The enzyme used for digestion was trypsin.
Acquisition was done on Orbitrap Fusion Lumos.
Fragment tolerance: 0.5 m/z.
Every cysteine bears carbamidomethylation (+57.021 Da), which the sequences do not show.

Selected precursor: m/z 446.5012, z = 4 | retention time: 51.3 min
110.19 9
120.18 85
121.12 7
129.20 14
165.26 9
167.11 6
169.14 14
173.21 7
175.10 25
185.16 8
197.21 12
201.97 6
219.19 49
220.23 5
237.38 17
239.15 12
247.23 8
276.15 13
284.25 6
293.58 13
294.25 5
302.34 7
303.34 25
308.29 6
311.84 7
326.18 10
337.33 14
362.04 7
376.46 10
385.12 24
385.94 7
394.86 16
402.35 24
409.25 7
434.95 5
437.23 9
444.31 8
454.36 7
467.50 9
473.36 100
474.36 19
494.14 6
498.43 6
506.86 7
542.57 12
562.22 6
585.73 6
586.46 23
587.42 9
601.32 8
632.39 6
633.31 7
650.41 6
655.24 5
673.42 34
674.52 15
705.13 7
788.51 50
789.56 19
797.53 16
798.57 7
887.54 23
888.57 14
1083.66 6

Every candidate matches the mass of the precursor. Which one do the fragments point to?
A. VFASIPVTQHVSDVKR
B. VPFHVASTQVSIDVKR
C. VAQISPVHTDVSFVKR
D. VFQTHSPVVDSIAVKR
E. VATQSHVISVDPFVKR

D, which is VFQTHSPVVDSIAVKR.

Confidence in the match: 99%
Matched peaks:
* 175.10 = y1 +R
* 303.34 = y2 +K
* 402.35 = y3 +V
* 473.36 = y4 +A
* 237.38 = y4(2+)
* 586.46 = y5 +I
* 673.42 = y6 +S
* 337.33 = y6(2+)
* 788.51 = y7 +D
* 394.86 = y7(2+)
* 887.54 = y8 +V
* 444.31 = y8(2+)
* 494.14 = y9(2+) +V
* 1083.66 = y10 +P
* 542.57 = y10(2+)
* 705.13 = y13(2+) +THS
* 247.23 = b2 +VF
* 797.53 = b7
* 498.43 = b9(2+) +VV
* 219.19 = a2
* 110.19 = immonium H
* 120.18 = immonium F
* 474.36 = y4 13C
* 587.42 = y5 13C
* 674.52 = y6 13C
* 789.56 = y7 13C
* 798.57 = b7 13C
* 888.57 = y8 13C